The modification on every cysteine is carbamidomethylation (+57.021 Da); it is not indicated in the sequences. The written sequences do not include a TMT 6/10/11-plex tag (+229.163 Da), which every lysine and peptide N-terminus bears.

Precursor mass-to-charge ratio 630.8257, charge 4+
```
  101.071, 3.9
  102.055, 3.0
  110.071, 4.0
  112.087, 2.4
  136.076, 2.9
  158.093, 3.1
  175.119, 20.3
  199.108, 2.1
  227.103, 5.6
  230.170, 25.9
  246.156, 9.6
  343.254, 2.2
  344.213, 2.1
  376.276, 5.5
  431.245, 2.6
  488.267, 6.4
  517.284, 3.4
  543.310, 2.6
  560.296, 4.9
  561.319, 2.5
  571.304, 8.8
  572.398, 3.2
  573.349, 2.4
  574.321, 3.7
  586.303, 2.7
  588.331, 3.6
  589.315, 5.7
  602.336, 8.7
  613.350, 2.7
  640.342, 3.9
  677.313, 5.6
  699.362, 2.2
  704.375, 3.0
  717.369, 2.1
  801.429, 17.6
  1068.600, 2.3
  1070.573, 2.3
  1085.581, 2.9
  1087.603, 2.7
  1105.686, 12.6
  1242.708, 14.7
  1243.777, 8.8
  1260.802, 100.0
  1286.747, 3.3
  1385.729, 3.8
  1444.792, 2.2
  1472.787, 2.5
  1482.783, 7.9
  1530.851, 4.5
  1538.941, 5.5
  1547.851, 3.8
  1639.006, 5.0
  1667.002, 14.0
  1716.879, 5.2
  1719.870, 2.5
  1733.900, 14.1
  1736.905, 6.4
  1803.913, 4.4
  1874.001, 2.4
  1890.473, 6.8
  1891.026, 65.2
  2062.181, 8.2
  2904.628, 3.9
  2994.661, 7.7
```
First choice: NSGTQSDGEEKQPGLVMER
Match confidence: very high
Chemical formula: C98[13C]8H176N28[15N]2O38S
Theoretical neutral mass: 2519.2692 Da
Bonds covered: 10 of 18
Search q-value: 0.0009
Protein: LLGL scribble cell polarity complex component 2 (LLGL2, Q6P1M3)
Organism: Homo sapiens
Fragment annotation: immonium Q = 101.071, immonium E = 102.055, immonium R-NH3 = 112.087, y1-NH3 = 158.093, y1 = 175.119, cleaved tag = 230.170, b1 = 344.213, b2 = 431.245, b3 = 488.267, a4 = 561.319, b4-H2O = 571.304, b4 = 589.315, b5-H2O = 699.362, y6 = 704.375, b5 = 717.369, y7 = 801.429, y9 = 1286.747, y13 = 1716.879, b12 = 1719.870, y14 = 1803.913

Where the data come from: The specimen is from Homo sapiens. Sample details: material: esophageal biopsy; multiplexed: Barrett's esophagus, paired adjacent normal and non-Barrett's control biopsies. Enzyme used for proteolysis: trypsin. Spectra were acquired on Q Exactive HF-X. The software merged each recognised isotope cluster into one peak at charge 1.